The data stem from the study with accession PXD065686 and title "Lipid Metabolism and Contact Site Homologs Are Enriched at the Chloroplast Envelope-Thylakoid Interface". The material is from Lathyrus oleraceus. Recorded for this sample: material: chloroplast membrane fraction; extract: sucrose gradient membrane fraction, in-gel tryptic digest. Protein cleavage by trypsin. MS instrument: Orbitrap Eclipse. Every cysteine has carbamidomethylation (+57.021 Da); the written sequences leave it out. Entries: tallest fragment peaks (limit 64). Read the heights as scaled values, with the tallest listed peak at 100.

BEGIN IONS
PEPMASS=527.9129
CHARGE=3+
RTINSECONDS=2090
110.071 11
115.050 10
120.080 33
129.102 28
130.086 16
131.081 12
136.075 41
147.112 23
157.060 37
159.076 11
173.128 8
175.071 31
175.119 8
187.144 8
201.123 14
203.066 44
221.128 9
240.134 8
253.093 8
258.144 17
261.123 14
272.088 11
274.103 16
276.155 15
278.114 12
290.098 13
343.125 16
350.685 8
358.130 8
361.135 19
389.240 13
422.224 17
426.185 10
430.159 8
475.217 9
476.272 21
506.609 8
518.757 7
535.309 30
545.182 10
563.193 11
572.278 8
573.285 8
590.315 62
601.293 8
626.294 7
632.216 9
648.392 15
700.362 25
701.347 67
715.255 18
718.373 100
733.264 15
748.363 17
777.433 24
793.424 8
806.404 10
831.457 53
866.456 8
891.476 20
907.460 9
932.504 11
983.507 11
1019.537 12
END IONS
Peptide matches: {"SDASSDSTLQNSLEK": "99%"}
Chemical formula: C62H104N18O30 | Precursor error: +0.2 ppm | Share of listed intensity explained: 62% | Bonds covered: 12 of 14 | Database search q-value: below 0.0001 | Neutral mass: 1580.717 Da | Stretches of unproven order: S1-D2, S5-D6
Annotation: 129.102 y1-H2O | 130.086 y1-NH3 | 131.081 internal AS-CO | 147.112 y1 | 159.076 internal AS | 173.128 internal SL-CO | 175.071 a2 | 201.123 internal SL | 203.066 b2 | 258.144 y2-H2O | 272.088 internal SSD-H2O | 274.103 b3 | 276.155 y2 | 290.098 internal SSD | 343.125 b4-H2O | 350.685 y6-H2O++ | 361.135 b4 | 389.240 y3 | 430.159 b5-H2O | 476.272 y4 | 545.182 b6-H2O | 563.193 b6 | 573.285 y5-NH3 | 590.315 y5 | 632.216 b7-H2O | 700.362 y6-H2O | 701.347 y6-NH3 | 718.373 y6 | 733.264 b8-H2O | 831.457 y7 | 932.504 y8 | 1019.537 y9